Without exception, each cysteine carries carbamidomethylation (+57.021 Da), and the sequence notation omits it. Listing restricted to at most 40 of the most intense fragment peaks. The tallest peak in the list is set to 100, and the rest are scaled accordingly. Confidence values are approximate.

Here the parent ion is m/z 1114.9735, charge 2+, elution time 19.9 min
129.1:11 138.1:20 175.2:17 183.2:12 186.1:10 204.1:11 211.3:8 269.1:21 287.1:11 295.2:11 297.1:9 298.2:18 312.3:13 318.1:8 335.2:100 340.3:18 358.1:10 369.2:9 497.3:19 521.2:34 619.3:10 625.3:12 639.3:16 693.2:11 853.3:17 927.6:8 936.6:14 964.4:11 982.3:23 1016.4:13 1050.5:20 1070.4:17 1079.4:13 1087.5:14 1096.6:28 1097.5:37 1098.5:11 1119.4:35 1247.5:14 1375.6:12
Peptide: AGGTAPLSAQQQHECGDADCR
Posterior probability: 0.99
Could also be: none
Modified residues: only the fixed ones
Formula: C86H137N31O35S2
Calculated monoisotopic mass: 2227.9335 Da
Matched intensity: 60%
Bond coverage: 14 of 20
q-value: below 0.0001
Protein: F-box/LRR-repeat protein 17 (FBXL17, Q9UF56)
Precursor neutral mass: 2227.932 Da
Labelled peaks:
129.1 11 b2
138.1 20 unassigned
175.2 17 y1
183.2 12 unassigned
186.1 10 b3
204.1 11 unassigned
211.3 8 unassigned
269.1 21 b4-H2O
287.1 11 b4
295.2 11 unassigned
297.1 9 unassigned
298.2 18 unassigned
312.3 13 unassigned
318.1 8 y2-NH3
335.2 100 y2
340.3 18 b5-H2O
358.1 10 b5
369.2 9 unassigned
497.3 19 unassigned
521.2 34 y4
619.3 10 y5-NH3
625.3 12 unassigned
639.3 16 unassigned
693.2 11 y6
853.3 17 y7
927.6 8 y16-H2O^2
936.6 14 y16^2
964.4 11 y8-H2O or b11-H2O
982.3 23 y8
1016.4 13 unassigned
1050.5 20 unassigned
1070.4 17 y20-H2O^2
1079.4 13 y20^2
1087.5 14 unassigned
1096.6 28 unassigned
1097.5 37 unassigned
1098.5 11 unassigned
1119.4 35 y9
1247.5 14 y10
1375.6 12 y11

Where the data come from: Organism(s): Homo sapiens. Experimental condition: run type: fraction series; strain: HCCLM3; material: cultured cells; health: hepatocellular carcinoma; medium: DMEM with 10% fetal bovine serum; extract: whole-cell lysate tryptic peptides, high-pH reversed-phase fractionated; fraction: 1. Digest: trypsin. Precursors were fragmented using HCD; instrument: Q Exactive HF. The fragment scans are low resolution (about ±0.5 m/z).